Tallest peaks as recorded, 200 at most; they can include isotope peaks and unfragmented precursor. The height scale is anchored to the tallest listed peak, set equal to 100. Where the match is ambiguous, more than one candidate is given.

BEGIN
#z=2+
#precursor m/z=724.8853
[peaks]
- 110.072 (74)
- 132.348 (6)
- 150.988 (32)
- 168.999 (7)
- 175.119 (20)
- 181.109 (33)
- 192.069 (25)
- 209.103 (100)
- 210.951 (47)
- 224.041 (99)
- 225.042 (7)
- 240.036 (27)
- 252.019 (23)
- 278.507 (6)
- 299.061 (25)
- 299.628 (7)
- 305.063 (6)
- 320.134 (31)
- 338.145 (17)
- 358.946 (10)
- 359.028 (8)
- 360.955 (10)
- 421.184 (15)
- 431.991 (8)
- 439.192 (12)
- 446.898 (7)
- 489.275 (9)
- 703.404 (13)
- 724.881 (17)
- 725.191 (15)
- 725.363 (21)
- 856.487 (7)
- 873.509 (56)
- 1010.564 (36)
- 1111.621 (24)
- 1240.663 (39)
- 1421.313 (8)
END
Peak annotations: y1 175.12 | y4 489.28 | y6 703.40 | y8 873.51 | y9 1010.56 | y10 1111.62 | y11 1240.66 | b2 209.10 | b3 338.15 | b4 439.19 | y8-NH3 856.49 | b3-H2O 320.13 | b4-H2O 421.18 | a2 181.11 | parent++ 724.88 | imm H 110.07
Proposed sequence: HAETHGITITVNR, 0.99
PTMs: none; Molecular formula: C61H101N21O20; Calculated mass: 1447.7532 Da; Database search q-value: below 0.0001; Taxon: Bacillus subtilis

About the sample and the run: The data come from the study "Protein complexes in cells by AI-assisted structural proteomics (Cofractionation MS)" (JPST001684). Taxonomy: Bacillus subtilis subsp. subtilis str. 168. Recorded for this sample: strain: 168. The proteins were cleaved with trypsin. Tandem mass spectra were obtained on Q Exactive.